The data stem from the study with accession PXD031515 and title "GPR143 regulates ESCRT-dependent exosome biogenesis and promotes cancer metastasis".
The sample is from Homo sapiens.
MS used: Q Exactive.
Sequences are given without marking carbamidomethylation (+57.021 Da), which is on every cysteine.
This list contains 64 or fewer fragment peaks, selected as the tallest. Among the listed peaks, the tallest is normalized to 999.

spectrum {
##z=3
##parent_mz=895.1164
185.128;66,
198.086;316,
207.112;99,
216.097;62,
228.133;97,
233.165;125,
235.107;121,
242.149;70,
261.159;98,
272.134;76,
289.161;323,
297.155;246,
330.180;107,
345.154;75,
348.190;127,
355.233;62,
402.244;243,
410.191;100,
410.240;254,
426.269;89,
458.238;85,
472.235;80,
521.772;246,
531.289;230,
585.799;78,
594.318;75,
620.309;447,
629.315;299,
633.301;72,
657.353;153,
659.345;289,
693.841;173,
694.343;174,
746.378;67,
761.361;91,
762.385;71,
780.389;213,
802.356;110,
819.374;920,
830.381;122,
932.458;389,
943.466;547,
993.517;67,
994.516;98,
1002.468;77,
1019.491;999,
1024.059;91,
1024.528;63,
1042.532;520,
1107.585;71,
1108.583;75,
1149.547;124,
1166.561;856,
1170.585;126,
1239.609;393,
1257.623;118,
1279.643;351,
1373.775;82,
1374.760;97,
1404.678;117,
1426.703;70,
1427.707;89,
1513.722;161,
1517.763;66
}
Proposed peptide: LPAQPSWYVQSFLFSLCQEINR, 98%
PTMs: only the fixed ones
Chemical formula: C124H183N31O34S
Calculated mass: 2682.3264 Da
Error: +0.3 ppm
Bonds covered: 16 of 21
Species: Homo sapiens
Stretches of unproven order: L1-Q4, P5-S6, N21-R22
Assigned peaks: y8 at 1019.491 | y6 at 819.374 | y9 at 1166.561 | b8 at 943.466 | b9 at 1042.532 | b11-H2O at 1239.609 | y7 at 932.458 | y10 at 1279.643 | y2 at 289.161 | internal QS-H2O at 198.086 | y5 at 659.345 | b4 at 410.240 | internal PAQ at 297.155 | y3 at 402.244 | y4 at 531.289 | b7 at 780.389 | y12 at 1513.722 | internal SFL at 348.190 | b10 at 1170.585 | internal FL-CO at 233.165 | y9-NH3 at 1149.547 | internal SF at 235.107 | b11 at 1257.623 | b12 at 1404.678 | y6-NH3 at 802.356 | y5(2+) at 330.180 | y6(2+) at 410.191 | internal SF-CO at 207.112 | internal FL at 261.159 | internal VQ at 228.133 | internal PSWYVQ at 761.361 | y11 isotope at 1427.707 | y8-NH3 at 1002.468 | y2-NH3 at 272.134 | b6 at 594.318 | internal PSWYV at 633.301 | b7-H2O at 762.385 | y11 at 1426.703 | b13 at 1517.763 | b9-H2O at 1024.528 | internal QS at 216.097